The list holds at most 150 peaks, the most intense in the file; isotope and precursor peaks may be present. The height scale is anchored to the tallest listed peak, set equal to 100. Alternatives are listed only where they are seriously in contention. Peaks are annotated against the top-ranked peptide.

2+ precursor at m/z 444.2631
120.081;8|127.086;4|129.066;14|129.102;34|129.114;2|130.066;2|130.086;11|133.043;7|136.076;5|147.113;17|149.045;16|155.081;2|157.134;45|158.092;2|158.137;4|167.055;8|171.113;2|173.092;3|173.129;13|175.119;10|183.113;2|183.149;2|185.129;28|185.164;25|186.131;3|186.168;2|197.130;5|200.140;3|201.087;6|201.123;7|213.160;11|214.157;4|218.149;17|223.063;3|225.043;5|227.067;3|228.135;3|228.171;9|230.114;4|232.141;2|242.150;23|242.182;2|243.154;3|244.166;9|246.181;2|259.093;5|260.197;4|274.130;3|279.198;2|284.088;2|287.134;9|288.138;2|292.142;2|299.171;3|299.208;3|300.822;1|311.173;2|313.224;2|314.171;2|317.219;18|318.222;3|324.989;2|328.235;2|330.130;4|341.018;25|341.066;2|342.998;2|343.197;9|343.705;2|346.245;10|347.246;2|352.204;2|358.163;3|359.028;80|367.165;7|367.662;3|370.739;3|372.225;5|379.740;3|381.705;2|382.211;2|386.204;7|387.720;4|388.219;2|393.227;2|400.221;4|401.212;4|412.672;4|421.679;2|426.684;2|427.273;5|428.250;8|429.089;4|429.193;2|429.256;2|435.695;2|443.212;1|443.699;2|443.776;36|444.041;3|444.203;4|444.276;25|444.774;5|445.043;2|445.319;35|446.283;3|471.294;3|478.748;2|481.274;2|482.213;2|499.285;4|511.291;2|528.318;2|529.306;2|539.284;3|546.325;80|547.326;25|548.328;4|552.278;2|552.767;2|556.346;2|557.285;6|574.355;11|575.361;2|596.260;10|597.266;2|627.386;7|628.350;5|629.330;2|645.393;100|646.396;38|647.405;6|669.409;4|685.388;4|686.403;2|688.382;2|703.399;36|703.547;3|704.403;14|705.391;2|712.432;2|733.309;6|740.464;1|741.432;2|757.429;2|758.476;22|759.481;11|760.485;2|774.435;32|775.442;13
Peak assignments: 129.102 -> y1-H2O, 130.086 -> y1-NH3, 147.113 -> y1, 157.134 -> a2, 158.137 -> a2 isotope, 185.129 -> b2, 186.131 -> b2 isotope, 200.140 -> y2-H2O, 201.123 -> y2-NH3, 218.149 -> y2, 299.208 -> int(VKA), 314.171 -> b3, 328.235 -> y3-H2O, 330.130 -> int(AEE), 343.197 -> y6-H2O²⁺, 346.245 -> y3, 347.246 -> y3 isotope, 352.204 -> y6²⁺, 358.163 -> int(EEV), 387.720 -> y7²⁺, 388.219 -> y7²⁺ isotope, 428.250 -> int(EVKA), 429.256 -> int(EVKA) isotope, 556.346 -> y5-H2O, 574.355 -> y5, 575.361 -> y5 isotope, 685.388 -> y6-H2O, 703.399 -> y6, 704.403 -> y6 isotope, 774.435 -> y7, 775.442 -> y7 isotope
Putative peptide: LAEEVKAK
Confidence: confident, 99%
Molecular formula: C39H70N10O13 | Theoretical neutral mass: 886.5124 Da | Precursor error: -0.8 ppm | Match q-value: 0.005 | Taxon: Dicentrarchus labrax | Neutral mass: 886.512 Da | Cleavage: one end was not made by the enzyme

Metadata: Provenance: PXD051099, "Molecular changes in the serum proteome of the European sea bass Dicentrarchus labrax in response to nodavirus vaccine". The sample material stems from Dicentrarchus labrax. Sample details: material: blood serum. Enzyme used for proteolysis: trypsin. Data acquired on Orbitrap Exploris 480.